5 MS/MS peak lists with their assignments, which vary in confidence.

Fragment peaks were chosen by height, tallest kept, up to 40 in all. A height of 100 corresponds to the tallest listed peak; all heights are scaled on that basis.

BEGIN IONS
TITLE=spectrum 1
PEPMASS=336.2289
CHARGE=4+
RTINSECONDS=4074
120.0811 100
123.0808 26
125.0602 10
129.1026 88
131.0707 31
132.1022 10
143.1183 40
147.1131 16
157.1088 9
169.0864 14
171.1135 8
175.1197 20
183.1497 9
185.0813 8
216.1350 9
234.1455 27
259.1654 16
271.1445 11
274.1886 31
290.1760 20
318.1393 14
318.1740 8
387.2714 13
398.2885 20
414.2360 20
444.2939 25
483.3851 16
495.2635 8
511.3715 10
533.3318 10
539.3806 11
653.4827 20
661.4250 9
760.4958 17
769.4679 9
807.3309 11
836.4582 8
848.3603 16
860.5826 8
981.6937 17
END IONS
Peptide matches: {"RIKLGLKSLVSK": "likely, 65%", "RIKLGIKSLVSK": "unlikely, 25%"}
Assignments (top candidate): 147.1131 y1, 234.1455 y2, 533.3318 y5, 661.4250 y6, 398.2885 b3, 511.3715 b4, 129.1026 y1-H2O, 216.1350 y2-H2O

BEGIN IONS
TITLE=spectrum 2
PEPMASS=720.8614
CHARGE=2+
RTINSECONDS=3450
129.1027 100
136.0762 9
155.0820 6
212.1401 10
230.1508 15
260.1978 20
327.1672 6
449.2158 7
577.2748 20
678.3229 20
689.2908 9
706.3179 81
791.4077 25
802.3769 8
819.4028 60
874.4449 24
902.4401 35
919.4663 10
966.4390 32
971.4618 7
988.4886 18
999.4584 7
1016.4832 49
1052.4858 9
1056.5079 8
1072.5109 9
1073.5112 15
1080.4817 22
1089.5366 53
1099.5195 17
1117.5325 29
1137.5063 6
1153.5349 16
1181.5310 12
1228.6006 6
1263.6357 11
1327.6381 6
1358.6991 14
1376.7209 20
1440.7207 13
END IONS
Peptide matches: {"REYQELM[Oxidation]NTKL": "confident, 99%"}
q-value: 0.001 | From protein: Keratin, type II cytoskeletal 5 (KRT5, P13647) | Residues the ladder does not order: R1-Y3, K10-L11
Assignments: 260.1978 y2, 449.2158 b3, 577.2748 b4, 706.3179 b5, 819.4028 b6, 966.4390 b7, 1080.4817 b8, 1181.5310 b9, 689.2908 b5-NH3, 802.3769 b6-NH3, 902.4401 b7-CH4SO, 1016.4832 b8-CH4SO, 1117.5325 b9-CH4SO, 678.3229 a5, 791.4077 a6, 1052.4858 a8, 1153.5349 a9, 1440.7207 precursor, 136.0762 imm. Y

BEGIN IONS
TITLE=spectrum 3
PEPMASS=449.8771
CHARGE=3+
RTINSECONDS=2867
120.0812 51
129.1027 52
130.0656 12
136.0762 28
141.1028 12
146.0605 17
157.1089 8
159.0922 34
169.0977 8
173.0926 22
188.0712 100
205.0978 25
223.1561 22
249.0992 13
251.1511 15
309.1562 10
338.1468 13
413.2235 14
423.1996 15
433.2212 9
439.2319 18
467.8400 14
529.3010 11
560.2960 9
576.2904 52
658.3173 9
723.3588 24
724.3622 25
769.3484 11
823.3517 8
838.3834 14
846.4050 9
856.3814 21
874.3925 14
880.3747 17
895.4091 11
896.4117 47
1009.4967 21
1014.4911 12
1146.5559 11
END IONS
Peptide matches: {"EERKDESPATW": "probable, 90%"}
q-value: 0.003 | From protein: Protein phosphatase 1 regulatory subunit 12A (PPP1R12A, O14974) | Residues the ladder does not order: E1-D5, E6-S7, P8-T10
Assignments: 205.0978 y1, 658.3173 b5, 874.3925 b7, 769.3484 b6-H2O, 856.3814 b7-H2O, 159.0922 imm. W
Likely interfering peptide: AEHLGDFHRTY (3+), giving 338.1468 b3, 439.2319 y3, 576.2904 y4, 723.3588 y5, 838.3834 y6, 895.4091 y7

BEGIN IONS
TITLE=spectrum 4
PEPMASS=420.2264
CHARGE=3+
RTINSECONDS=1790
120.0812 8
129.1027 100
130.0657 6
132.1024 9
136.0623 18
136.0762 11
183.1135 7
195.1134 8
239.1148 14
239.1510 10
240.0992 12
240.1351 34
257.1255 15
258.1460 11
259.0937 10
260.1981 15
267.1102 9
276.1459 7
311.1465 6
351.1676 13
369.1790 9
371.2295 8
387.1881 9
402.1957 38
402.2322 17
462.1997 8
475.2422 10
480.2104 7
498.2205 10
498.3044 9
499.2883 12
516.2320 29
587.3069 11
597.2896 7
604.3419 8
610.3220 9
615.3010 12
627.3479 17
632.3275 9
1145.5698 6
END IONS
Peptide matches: {"KEEEVQQQKL": "confident, 99%"}
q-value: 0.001 | From protein: FAS-associated factor 2 (FAF2, Q96CS3) | Residues the ladder does not order: K1-E2
Assignments: 132.1024 y1, 260.1981 y2, 258.1460 b2, 387.1881 b3, 516.2320 b4, 615.3010 b5, 371.2295 y3-NH3, 498.3044 y4-H2O, 499.2883 y4-NH3, 627.3479 y5-NH3, 240.1351 b2-H2O, 369.1790 b3-H2O, 498.2205 b4-H2O, 597.2896 b5-H2O, 587.3069 a5

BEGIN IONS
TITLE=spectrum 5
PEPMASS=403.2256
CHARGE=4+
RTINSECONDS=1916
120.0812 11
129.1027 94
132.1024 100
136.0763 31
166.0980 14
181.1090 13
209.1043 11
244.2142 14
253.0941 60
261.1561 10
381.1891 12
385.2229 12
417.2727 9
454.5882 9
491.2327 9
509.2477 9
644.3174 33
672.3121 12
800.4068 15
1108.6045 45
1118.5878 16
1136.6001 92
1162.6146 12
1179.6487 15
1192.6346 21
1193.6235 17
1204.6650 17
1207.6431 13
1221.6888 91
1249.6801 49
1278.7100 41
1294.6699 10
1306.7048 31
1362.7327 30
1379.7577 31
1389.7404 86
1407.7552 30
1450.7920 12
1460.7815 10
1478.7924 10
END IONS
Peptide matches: {"HDKQYKKAHLGTAL": "confident, 99%"}
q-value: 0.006 | From protein: Small ribosomal subunit protein uS12 (RPS23, P62266) | Residues the ladder does not order: H1-D2, K7-H9
Assignments: 132.1024 y1, 253.0941 b2, 381.1891 b3, 509.2477 b4, 672.3121 b5, 800.4068 b6, 1136.6001 b9, 1249.6801 b10, 1306.7048 b11, 1407.7552 b12, 1478.7924 b13, 491.2327 b4-H2O, 1118.5878 b9-H2O, 1389.7404 b12-H2O, 1460.7815 b13-H2O, 644.3174 a5, 1108.6045 a9, 1221.6888 a10, 1278.7100 a11, 1379.7577 a12, 1450.7920 a13, 181.1090 internal AH-CO, 209.1043 internal AH, 136.0763 imm. Y

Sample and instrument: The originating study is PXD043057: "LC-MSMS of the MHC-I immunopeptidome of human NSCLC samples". Species: Homo sapiens. Which protease was used? None; the peptides were measured undigested. These spectra were measured on orbitrap.